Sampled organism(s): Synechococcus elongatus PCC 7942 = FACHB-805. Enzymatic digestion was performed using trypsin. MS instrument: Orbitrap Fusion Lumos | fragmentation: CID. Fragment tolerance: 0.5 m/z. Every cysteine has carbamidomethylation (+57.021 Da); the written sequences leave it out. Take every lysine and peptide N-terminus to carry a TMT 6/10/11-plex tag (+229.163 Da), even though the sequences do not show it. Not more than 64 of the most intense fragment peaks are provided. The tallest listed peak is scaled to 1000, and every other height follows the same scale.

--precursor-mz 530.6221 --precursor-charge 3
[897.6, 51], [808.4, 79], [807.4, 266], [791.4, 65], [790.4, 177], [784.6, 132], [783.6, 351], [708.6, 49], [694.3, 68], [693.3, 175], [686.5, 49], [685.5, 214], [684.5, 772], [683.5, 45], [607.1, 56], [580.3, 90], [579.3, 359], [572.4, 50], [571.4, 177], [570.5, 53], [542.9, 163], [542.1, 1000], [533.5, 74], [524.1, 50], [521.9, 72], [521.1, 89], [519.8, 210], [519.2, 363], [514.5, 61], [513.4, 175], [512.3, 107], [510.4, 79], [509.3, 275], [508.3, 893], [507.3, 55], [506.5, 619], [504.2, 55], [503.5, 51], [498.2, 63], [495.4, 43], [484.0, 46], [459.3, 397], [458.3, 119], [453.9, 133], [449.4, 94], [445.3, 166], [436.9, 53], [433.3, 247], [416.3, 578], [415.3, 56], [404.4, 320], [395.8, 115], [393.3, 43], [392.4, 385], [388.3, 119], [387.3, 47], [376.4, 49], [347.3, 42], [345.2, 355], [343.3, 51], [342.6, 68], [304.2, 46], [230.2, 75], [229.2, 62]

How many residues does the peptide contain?
Number of residues: 12.

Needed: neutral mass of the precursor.
Using (m/z − 1.00728) × 3, the mass is 1588.844 Da.

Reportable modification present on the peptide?
Yes. What should be reported: oxidation on M10.

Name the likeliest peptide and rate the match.
LDILVNNAGM(ox)ER (prob. 99%)

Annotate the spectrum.
  304.2 y2
  343.3 b1
  347.3 y6^2
  392.4 b5^2
  404.4 y7^2
  433.3 y3-H2O
  449.4 b6^2
  453.9 y8^2
  458.3 b2
  506.5 b7^2
  508.3 y4
  509.3 y4 13C
  542.1 b8^2
  570.5 b9^2
  571.4 b3
  572.4 b3 13C
  579.3 y5
  580.3 y5 13C
  684.5 b4
  685.5 b4 13C
  693.3 y6
  694.3 y6 13C
  708.6 b11^2
  783.6 b5
  784.6 b5 13C
  790.4 y7-NH3
  791.4 y7-NH3 13C
  807.4 y7
  808.4 y7 13C
  897.6 b6

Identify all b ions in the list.
b1, b2, b3, b4, b5, b6, b7, b8, b9 and b11.